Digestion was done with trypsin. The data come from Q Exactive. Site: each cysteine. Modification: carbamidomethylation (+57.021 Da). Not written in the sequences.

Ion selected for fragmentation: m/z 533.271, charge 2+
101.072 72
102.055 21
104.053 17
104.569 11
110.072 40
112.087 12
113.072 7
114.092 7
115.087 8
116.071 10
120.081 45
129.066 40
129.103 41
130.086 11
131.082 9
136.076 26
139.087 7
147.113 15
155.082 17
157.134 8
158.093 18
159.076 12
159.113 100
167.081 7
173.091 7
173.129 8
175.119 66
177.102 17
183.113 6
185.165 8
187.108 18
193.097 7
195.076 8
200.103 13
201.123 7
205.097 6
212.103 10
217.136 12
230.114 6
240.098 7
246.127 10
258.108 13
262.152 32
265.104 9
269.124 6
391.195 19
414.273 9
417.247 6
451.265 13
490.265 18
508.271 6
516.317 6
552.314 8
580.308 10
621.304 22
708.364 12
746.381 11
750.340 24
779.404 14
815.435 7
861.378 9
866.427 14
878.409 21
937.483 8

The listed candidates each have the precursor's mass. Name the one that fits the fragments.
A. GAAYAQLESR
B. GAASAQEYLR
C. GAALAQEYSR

It's B: GAASAQEYLR. Number of matched b and y ions: 7 for A, 9 for B and 6 for C.

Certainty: confident, 99%
Labelled peaks:
* 101.072 = a2
* 102.055 = Imm-E
* 112.087 = Imm-R-NH3
* 129.066 = b2
* 136.076 = Imm-Y
* 158.093 = y1-NH3
* 175.119 = y1
* 200.103 = b3
* 212.103 = internal AAS-H2O
* 230.114 = internal AAS
* 269.124 = b4-H2O
* 451.265 = y3
* 580.308 = y4
* 708.364 = y5
* 779.404 = y6
* 866.427 = y7
* 937.483 = y8
Apparently also in the isolation window: SVQEMVESR [z=2] - b2 187.108, y2 262.152, y3 391.195, y4 490.265, y5 621.304, y6 750.340, y7 878.409